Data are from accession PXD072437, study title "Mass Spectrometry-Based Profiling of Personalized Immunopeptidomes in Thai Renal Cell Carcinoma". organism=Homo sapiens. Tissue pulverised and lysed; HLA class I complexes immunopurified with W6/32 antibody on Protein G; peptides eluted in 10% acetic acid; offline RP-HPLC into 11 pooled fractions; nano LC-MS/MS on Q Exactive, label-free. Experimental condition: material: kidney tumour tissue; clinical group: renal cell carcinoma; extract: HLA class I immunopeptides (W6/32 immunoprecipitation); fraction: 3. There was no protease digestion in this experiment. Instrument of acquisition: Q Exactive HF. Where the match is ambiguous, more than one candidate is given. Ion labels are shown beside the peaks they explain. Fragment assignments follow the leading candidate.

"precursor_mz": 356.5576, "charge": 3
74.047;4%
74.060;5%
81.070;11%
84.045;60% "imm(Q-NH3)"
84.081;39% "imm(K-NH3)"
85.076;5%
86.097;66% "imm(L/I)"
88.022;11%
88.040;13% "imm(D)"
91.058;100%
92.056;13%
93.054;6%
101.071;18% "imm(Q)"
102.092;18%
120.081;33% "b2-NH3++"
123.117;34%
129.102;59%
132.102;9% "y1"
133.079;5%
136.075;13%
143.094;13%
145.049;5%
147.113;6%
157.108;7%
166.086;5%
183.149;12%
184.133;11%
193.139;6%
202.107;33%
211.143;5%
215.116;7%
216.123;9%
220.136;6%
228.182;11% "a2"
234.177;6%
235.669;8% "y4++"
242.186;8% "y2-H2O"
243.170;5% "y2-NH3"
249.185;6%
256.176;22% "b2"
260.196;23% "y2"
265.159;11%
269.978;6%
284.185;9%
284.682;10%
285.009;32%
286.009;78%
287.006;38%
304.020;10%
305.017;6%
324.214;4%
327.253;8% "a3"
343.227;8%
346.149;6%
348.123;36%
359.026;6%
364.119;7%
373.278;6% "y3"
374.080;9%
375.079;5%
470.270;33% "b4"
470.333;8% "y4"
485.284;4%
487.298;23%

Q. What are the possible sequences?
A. RVVDQPLKL
How sure: very strong

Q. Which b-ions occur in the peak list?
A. b2 and b4.

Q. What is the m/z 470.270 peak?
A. m/z 470.270 = b4; the first 4 residues (RVVD), charge 1+.